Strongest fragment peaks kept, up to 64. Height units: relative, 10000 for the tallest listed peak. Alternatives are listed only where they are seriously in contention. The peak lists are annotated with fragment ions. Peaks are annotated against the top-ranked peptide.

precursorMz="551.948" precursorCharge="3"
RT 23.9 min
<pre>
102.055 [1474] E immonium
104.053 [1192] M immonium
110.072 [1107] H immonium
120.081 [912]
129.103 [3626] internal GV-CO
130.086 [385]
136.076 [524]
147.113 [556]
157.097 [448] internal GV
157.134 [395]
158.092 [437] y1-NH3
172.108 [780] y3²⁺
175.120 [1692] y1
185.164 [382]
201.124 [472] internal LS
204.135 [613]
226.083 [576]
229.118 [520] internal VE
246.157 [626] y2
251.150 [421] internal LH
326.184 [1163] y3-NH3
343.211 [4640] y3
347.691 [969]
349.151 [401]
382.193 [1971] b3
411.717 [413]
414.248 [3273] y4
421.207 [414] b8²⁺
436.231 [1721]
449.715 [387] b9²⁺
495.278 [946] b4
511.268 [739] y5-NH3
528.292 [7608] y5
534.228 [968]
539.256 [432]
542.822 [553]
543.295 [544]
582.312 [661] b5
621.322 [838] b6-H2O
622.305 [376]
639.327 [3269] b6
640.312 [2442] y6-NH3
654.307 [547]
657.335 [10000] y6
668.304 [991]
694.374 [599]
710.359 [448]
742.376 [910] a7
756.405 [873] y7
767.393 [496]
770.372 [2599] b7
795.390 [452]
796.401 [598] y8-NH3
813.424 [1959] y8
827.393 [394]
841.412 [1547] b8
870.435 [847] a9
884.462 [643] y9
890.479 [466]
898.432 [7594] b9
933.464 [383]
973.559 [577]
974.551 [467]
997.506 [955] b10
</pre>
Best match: MLHLSGMAGVENAPAR 99%
Formula: C69H116N22O21S2 | Bond coverage: 13 of 15 | Source protein: Peptidase, M16 family, putative (DVU_2379, Q729H2) | Residues: 495-510 | Organism: Nitratidesulfovibrio vulgaris

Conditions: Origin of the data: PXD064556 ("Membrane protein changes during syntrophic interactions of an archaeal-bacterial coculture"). Species in the dataset: Nitratidesulfovibrio vulgaris str. Hildenborough and Methanococcus maripaludis S2. Digestion of the proteins employed trypsin. Instrument and fragmentation method: Orbitrap Exploris 480, HCD.